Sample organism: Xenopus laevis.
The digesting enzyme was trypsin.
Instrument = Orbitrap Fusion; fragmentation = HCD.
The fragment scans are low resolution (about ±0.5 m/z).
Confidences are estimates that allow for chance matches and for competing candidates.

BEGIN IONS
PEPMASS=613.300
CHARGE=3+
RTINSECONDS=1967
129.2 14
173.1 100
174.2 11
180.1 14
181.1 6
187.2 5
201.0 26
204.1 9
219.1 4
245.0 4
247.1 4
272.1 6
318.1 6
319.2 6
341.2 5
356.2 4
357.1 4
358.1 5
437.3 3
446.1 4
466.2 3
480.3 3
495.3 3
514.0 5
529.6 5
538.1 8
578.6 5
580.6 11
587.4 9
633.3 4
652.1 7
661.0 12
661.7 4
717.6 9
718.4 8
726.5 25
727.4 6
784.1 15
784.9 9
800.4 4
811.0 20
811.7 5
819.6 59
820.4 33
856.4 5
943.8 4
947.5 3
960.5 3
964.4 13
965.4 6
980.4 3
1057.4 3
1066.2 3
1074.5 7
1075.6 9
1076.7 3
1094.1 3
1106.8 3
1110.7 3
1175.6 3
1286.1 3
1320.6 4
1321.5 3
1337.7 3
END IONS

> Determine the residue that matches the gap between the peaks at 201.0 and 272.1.
Taking the difference yields 71.1, in agreement with alanine (A), residue mass 71.0.

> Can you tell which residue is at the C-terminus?
K, that is, lysine.

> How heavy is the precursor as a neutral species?
1836.878 Da, calculated as (m/z − 1.00728) × 3.

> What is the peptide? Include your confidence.
SIADMFVNQDRNKDGK (prob. 0.99)

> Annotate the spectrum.
  173.1 a2
  187.2 y2-NH3
  201.0 b2
  204.1 y2
  272.1 b3
  319.2 y3
  538.1 y9++
  587.4 y10++
  661.0 y11++
  717.6 y12-H2O++ or y12-NH3++
  726.5 y12++
  784.1 y13++
  819.6 y14++
  960.5 y8
  1057.4 y9-NH3
  1074.5 y9
  1320.6 y11
  1321.5 y11 13C

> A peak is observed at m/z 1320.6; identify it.
You are looking at y11 at m/z 1320.6, which corresponds to the last 11 residues (FVNQDRNKDGK), charge 1+.